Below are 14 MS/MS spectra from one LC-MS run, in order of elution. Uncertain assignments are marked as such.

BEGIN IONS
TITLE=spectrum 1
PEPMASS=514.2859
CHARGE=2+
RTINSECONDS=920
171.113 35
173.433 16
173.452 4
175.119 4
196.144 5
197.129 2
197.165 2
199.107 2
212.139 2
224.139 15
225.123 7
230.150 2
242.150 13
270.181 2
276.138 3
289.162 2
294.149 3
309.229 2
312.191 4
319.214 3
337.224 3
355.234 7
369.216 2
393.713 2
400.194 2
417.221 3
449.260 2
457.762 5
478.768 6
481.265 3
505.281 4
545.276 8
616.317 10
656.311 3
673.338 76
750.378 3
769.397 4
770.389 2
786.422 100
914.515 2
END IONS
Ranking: {"(ac)-AKLGAQQNR": "90%"}
Error: +0.2 ppm
Protein match: Flagellin (fliC, Q18CX7)
Location: 219-227
Measured neutral mass: 1026.557 Da
Order taken from the database: none
Peak annotations:
int(LG): 171.113
y1: 175.119
b2-H2O: 224.139
b2-NH3: 225.123
b2: 242.150
y2: 289.162
b3-H2O: 337.224
b3: 355.234
y7 2+: 393.713
y3-NH3: 400.194
y3: 417.221
y8 2+: 457.762
prec-H2O 2+: 505.281
y4: 545.276
y5: 616.317
y6-NH3: 656.311
y6: 673.338
y7-NH3: 769.397
y7: 786.422
y8: 914.515

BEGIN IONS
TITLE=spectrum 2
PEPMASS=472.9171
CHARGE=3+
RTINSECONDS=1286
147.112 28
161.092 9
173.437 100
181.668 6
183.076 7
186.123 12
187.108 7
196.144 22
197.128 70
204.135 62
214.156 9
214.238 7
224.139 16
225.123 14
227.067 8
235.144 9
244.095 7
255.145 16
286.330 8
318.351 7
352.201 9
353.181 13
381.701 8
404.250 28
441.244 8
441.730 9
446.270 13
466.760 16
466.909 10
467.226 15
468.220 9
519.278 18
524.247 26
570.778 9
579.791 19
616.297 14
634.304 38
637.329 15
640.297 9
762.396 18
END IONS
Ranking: {"QLQDGLKDN(deam)SIGK": "99%"}
Error: +2.7 ppm
Protein match: Precursor of the S-layer proteins (slpA, Q183M8)
Location: 45-57
Measured neutral mass: 1415.729 Da
Order taken from the database: Q1-D4, G5-L6, S10-I11
Peak annotations:
y1: 147.112
y2-H2O: 186.123
y2-NH3: 187.108
y2: 204.135
a2: 214.156
b2-H2O: 224.139
b2-NH3: 225.123
int(QD): 244.095
b3-H2O: 352.201
b3-NH3: 353.181
y7 2+: 381.701
y4: 404.250
y9 2+: 466.760
prec-H2O 3+: 466.909
b4-H2O: 467.226
y5: 519.278
b5-H2O: 524.247
y11-NH3 2+: 579.791
y6-H2O: 616.297
y6: 634.304
b6-H2O: 637.329
y7: 762.396

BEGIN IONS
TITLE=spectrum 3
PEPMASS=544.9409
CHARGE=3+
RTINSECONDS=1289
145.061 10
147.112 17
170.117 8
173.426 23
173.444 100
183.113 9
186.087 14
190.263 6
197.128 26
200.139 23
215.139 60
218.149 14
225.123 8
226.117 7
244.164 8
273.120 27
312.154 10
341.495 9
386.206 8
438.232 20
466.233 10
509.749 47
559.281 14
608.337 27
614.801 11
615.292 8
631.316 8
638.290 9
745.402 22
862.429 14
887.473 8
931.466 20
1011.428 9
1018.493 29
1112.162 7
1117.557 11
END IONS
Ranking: {"ELSGQVSGEHGIGYAK picked at isotope +1": "99%"}
Protein match: FAD-linked oxidase (CD630_11730, Q18B31)
Location: 413-428
Measured neutral mass: 1631.801 Da (M+1 peak)
Order taken from the database: E1-Q5, G8-E9, G11-I12, G13-Y14
Peak annotations:
int(SG): 145.061
y1: 147.112
int(GQ): 186.087
y2-H2O: 200.139
a2: 215.139
y2: 218.149
b2-H2O: 225.123
int(SGQ): 273.120
b3-H2O: 312.154
y4: 438.232
y9 2+: 466.233
y10 2+: 509.749
y11 2+: 559.281
y6: 608.337
y12-NH3 2+: 614.801
y7: 745.402
y9: 931.466
y10: 1018.493
y11: 1117.557

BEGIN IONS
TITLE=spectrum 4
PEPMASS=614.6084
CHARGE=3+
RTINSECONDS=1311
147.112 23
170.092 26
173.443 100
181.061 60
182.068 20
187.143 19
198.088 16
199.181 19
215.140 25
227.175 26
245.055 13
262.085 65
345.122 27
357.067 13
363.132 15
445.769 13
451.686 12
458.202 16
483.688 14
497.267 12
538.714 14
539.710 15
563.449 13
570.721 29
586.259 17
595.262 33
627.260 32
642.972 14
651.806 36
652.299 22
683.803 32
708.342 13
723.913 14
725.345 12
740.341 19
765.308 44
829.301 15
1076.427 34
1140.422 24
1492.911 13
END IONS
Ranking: {"NM(ox)TIILSSHSMDDM(diox)AK": "50%", "NM(ox)TIILSSHSM(diox)DDMAK": "35%"}
Protein match: Energy-coupling factor transporter ATP-binding protein EcfA2 (ecfA2, Q18CI9)
Location: 195-210
Measured neutral mass: 1840.803 Da
Peak annotations for the first candidate:
y1: 147.112
b2-CH4SO: 198.088
b2-NH3: 245.055
b2: 262.085
b3-H2O: 345.122
b3: 363.132
b4-H2O: 458.202
y8 2+: 483.688
y10 2+: 570.721
y11 2+: 627.260
y12 2+: 683.803
y13 2+: 740.341
y7: 829.301
y10: 1140.422

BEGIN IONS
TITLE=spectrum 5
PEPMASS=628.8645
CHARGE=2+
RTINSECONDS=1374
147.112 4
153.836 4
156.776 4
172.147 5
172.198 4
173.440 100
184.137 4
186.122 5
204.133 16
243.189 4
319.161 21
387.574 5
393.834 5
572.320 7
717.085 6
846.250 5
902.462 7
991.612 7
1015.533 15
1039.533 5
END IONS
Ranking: {"IKIENQVIN(deam)GK": "98%"}
Error: +0.7 ppm
Protein match: Flagellar biosynthesis protein FlhF (flhF, Q18D08)
Location: 135-145
Measured neutral mass: 1255.714 Da
Order taken from the database: E4-I8
Peak annotations:
y1: 147.112
y2-H2O: 186.122
y2: 204.133
y3: 319.161
y10 2+: 572.320
y8: 902.462
y9: 1015.533

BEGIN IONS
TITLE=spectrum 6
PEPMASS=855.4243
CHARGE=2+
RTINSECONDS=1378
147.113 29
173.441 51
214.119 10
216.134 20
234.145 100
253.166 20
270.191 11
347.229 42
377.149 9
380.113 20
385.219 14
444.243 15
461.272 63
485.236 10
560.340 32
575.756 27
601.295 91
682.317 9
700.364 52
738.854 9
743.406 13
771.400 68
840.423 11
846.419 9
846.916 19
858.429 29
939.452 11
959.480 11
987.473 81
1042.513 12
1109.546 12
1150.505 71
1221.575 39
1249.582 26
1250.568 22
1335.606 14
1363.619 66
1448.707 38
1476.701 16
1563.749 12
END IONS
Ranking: {"IRDTDVASEM(diox)VNLSK": "90%"}
Error: +2.3 ppm
Protein match: Flagellin (fliC, Q18CX7)
Location: 249-263
Measured neutral mass: 1708.834 Da
Order taken from the database: I1-R2, T4-D5
Peak annotations:
y1: 147.113
int(VN): 214.119
y2-H2O: 216.134
y2: 234.145
b2-NH3: 253.166
b2: 270.191
y3: 347.229
int(M(diox)VN): 377.149
int(SEM(diox)): 380.113
b3: 385.219
y4-NH3: 444.243
y4: 461.272
b9-H2O 2+: 485.236
y5: 560.340
b10 2+: 575.756
b5: 601.295
b12 2+: 682.317
b6: 700.364
b13 2+: 738.854
a7: 743.406
b7: 771.400
b8-H2O: 840.423
prec-H2O 2+: 846.419
prec-NH3 2+: 846.916
b8: 858.429
y8: 939.452
a9: 959.480
b9: 987.473
y10: 1109.546
b10: 1150.505
a11: 1221.575
b11: 1249.582
b12: 1363.619
a13: 1448.707
b13: 1476.701

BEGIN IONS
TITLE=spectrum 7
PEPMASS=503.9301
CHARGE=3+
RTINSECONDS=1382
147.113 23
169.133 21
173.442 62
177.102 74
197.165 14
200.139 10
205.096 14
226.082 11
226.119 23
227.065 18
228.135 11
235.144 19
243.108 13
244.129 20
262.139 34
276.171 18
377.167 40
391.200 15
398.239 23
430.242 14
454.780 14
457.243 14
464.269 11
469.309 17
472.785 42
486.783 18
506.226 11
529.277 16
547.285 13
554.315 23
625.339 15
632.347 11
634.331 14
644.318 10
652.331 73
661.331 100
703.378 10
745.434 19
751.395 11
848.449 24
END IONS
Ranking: {"GFDKVNPVFKDDK picked at isotope +1": "99%"}
Protein match: ABC-type transport system, iron-family extracellular solute-binding protein (CD630_35250, Q181C3)
Location: 119-131
Measured neutral mass: 1508.768 Da (M+1 peak)
Order taken from the database: G1-F2, D3-V5, F9-K10
Peak annotations:
y1: 147.113
a2: 177.102
b2: 205.096
y2-H2O: 244.129
y2: 262.139
int(FK): 276.171
y3: 377.167
int(FKDD): 506.226
b5-H2O: 529.277
b5: 547.285
y5: 652.331
b6: 661.331
y6: 751.395
y7: 848.449

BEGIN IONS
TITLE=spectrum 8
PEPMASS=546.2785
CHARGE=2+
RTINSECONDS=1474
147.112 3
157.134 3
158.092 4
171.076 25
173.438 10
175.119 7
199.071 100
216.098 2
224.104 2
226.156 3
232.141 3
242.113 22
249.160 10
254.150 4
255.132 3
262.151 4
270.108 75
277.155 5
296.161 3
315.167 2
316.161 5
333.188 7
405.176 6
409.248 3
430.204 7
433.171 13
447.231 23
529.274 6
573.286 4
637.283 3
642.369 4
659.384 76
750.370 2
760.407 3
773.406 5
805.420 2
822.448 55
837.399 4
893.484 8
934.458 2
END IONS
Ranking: {"(+26)-DGAYIVNTGR": "90%"}
Error: +1.6 ppm
Measured neutral mass: 1090.542 Da
Order taken from the database: D1-G2, I5-V6
Peak annotations:
y1-NH3: 158.092
a2: 171.076
y1: 175.119
b2: 199.071
int(NT): 216.098
y2: 232.141
a3: 242.113
int(YI-CO): 249.160
b3: 270.108
int(YI): 277.155
int(VNT): 315.167
y3-NH3: 316.161
y3: 333.188
a4: 405.176
y4-NH3: 430.204
b4: 433.171
y4: 447.231
y5-NH3: 529.274
y6: 659.384
y7-NH3: 805.420
y7: 822.448
y8: 893.484

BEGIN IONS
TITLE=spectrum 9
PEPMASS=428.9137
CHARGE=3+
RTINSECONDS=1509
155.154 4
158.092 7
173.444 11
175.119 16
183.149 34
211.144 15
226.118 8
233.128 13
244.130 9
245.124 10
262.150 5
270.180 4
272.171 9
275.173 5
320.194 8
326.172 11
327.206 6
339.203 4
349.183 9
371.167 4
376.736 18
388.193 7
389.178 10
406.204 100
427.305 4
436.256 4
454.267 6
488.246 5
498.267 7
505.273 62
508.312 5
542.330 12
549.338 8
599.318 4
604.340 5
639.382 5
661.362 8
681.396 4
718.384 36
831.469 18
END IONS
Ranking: {"(+26)-LADKLGGVVGSSR": "90%"}
Error: -0.4 ppm
Protein match: Alpha-subunit of electron transfer flavoprotein (etfA1, Q188I8)
Location: 240-252
Measured neutral mass: 1283.719 Da
Order taken from the database: L1-A2
Peak annotations:
y1-NH3: 158.092
y1: 175.119
a2: 183.149
b2: 211.144
int(DK): 244.130
y2-NH3: 245.124
y2: 262.150
b5-H2O 2+: 275.173
b3: 326.172
y3: 349.183
y4-H2O: 388.193
y4-NH3: 389.178
y4: 406.204
b4-H2O: 436.256
b4: 454.267
y5-NH3: 488.246
y5: 505.273
b5-H2O: 549.338
y6: 604.340
y7: 661.362
b7: 681.396
y8: 718.384
y9: 831.469

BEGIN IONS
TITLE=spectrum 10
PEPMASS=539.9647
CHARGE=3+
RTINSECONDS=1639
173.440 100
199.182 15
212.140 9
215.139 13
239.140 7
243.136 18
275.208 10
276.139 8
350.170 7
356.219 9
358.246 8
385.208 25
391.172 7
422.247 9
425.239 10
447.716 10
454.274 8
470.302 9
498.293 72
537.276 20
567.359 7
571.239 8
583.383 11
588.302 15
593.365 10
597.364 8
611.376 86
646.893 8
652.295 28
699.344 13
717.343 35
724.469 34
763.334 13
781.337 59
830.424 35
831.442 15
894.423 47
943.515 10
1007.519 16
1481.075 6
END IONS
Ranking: {"(+26)-TKELIILEDDM(ox)KK": "90%"}
Error: +1.7 ppm
Protein match: Ferredoxin--NADP(+) reductase subunit alpha (CD630_15360, Q18C55)
Location: 143-155
Measured neutral mass: 1616.872 Da
Order taken from the database: T1-E3
Peak annotations:
int(EL-CO): 215.139
b2-NH3: 239.140
int(EL): 243.136
y2: 275.208
int(M(ox)K): 276.139
int(ELI): 356.219
y3-CH4SO: 358.246
b3: 385.208
y6 2+: 391.172
y3: 422.247
y7 2+: 447.716
b4: 498.293
y4: 537.276
a5: 583.383
y5-CH4SO: 588.302
b5-H2O: 593.365
b5: 611.376
y5: 652.295
y6-CH4SO: 717.343
b6: 724.469
y6-H2O: 763.334
y6: 781.337
y7-CH4SO: 830.424
y7: 894.423
y8-CH4SO: 943.515
y8: 1007.519

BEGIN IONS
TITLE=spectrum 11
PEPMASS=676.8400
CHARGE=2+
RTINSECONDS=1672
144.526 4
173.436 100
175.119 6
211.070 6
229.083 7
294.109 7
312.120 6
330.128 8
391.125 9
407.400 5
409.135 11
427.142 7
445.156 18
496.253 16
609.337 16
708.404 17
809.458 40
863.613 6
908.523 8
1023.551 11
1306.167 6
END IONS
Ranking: {"(ac)-EGTDVTVITYGR": "85%"}
Error: +2.6 ppm
Protein match: Acetoin dehydrogenase E1 component (TPP-dependent beta subunit) (acoB, Q18CC3)
Location: 202-213
Measured neutral mass: 1351.665 Da
Order taken from the database: E1-G2, T9-G11
Peak annotations:
y1: 175.119
b2-H2O: 211.070
b2: 229.083
b3-H2O: 312.120
b3: 330.128
b4-H2O: 427.142
b4: 445.156
y4: 496.253
y5: 609.337
y6: 708.404
y7: 809.458
y8: 908.523
y9: 1023.551

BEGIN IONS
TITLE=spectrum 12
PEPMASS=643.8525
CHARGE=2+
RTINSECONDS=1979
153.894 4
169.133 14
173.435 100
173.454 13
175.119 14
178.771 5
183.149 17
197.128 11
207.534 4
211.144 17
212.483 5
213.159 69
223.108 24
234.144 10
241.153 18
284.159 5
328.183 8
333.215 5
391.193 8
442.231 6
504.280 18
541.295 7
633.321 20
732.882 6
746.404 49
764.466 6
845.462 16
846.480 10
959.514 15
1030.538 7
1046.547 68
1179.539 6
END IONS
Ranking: {"(+26)-TLSNVLEISER": "80%"}
Measured neutral mass: 1285.690 Da
Peak annotations:
y1: 175.119
a2: 213.159
b2: 241.153
b3: 328.183
y3: 391.193
b4: 442.231
y4: 504.280
b5: 541.295
y5: 633.321
y6: 746.404
y7: 845.462
y8: 959.514
y9: 1046.547

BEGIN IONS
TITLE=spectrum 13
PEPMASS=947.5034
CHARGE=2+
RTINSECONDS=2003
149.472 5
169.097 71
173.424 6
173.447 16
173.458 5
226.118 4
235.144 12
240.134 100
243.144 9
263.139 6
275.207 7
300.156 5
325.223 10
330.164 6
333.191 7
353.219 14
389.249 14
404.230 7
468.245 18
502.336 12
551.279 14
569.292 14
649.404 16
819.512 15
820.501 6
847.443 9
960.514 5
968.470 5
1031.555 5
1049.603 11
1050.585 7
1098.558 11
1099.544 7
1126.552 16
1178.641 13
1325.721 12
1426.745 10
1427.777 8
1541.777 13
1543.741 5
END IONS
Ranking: {"(+26)-AAALDTFETEGLFLNKK": "90%"}
Error: +2.0 ppm
Measured neutral mass: 1892.992 Da
Order taken from the database: A1-A2, T9-E10, G11-L12
Peak annotations:
b2: 169.097
b3: 240.134
int(NK): 243.144
y2: 275.207
int(ALD): 300.156
a4: 325.223
int(LDT): 330.164
b4: 353.219
y3: 389.249
b5: 468.245
y4: 502.336
b6-H2O: 551.279
b6: 569.292
y5: 649.404
y7: 819.512
y9: 1049.603
y10: 1178.641
y11: 1325.721
y12: 1426.745
y13: 1541.777

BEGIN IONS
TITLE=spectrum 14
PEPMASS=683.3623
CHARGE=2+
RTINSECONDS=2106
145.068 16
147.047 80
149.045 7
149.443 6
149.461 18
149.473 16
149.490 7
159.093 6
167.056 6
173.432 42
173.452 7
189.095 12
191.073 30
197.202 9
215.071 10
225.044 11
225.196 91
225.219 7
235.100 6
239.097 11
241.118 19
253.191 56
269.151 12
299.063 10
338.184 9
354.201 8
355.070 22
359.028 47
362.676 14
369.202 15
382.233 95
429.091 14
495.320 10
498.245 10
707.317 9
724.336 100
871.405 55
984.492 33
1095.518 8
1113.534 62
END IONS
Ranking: {"(+26)-ILEIFPEEHGR": "75%"}
Measured neutral mass: 1364.710 Da
Peak annotations:
a2: 225.196
b2: 253.191
y6 2+: 362.676
y3: 369.202
b3: 382.233
b4: 495.320
y4: 498.245
y6-NH3: 707.317
y6: 724.336
y7: 871.405
y8: 984.492
y9-H2O: 1095.518
y9: 1113.534

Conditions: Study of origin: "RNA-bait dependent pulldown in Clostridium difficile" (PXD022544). The biological material was derived from Clostridioides difficile 630. Bait RNAs coupled to adaptor-biotin streptavidin Dynabeads M-270; lysate applied, washed, eluted with LDS sample buffer; LC-MS/MS on Orbitrap Fusion. Sample conditions: strain: 630; material: cell lysate; extract: RNA-bait pull-down eluate (streptavidin beads). Protein cleavage by trypsin. Note that the data were acquired on Orbitrap Fusion with HCD fragmentation.